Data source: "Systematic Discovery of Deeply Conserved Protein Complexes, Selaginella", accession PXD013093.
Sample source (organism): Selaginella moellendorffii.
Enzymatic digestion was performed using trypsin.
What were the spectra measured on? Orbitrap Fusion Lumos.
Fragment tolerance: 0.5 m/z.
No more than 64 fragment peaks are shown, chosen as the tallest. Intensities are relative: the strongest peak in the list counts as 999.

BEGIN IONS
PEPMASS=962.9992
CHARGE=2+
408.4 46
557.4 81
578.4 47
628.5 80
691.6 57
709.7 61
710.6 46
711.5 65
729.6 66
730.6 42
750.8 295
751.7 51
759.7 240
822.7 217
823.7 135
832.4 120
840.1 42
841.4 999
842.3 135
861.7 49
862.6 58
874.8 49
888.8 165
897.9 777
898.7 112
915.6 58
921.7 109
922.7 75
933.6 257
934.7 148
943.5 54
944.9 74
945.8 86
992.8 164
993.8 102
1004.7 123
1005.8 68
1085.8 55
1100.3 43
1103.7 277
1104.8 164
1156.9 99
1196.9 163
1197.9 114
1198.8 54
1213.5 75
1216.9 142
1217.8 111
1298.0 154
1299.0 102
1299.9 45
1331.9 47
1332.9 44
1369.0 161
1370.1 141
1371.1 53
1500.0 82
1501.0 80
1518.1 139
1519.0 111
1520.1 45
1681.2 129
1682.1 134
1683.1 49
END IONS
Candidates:
* VDEGGVATGFAVLDSVYLL, probability 99%
Mods: none
Calculated mass: 1923.9830 Da
Precursor mass error: +0.5 ppm
Bonds covered: 10 of 18
Neutral mass: 1923.984 Da
Explained peaks:
1103.7 → b12
933.6 → b10
822.7 → y7
1104.8 → b12 isotope
992.8 → y9
1196.9 → y11
1369.0 → y13
1298.0 → y12
934.7 → b10 isotope
1216.9 → b13
1370.1 → y13 isotope
1518.1 → b16
823.7 → y7 isotope
1682.1 → b17 isotope
1681.2 → b17
1004.7 → b11
1197.9 → y11 isotope
1217.8 → b13 isotope
1519.0 → b16 isotope
921.7 → y8
1299.0 → y12 isotope
993.8 → y9 isotope
1500.0 → b16-H2O
557.4 → b6
1501.0 → b16-H2O isotope
628.5 → b7
922.7 → y8 isotope
1005.8 → b11 isotope
729.6 → b8
711.5 → b8-H2O
709.7 → y6
915.6 → b10-H2O
691.6 → y6-H2O
1085.8 → b12-H2O
1331.9 → b14
408.4 → y3
1332.9 → b14 isotope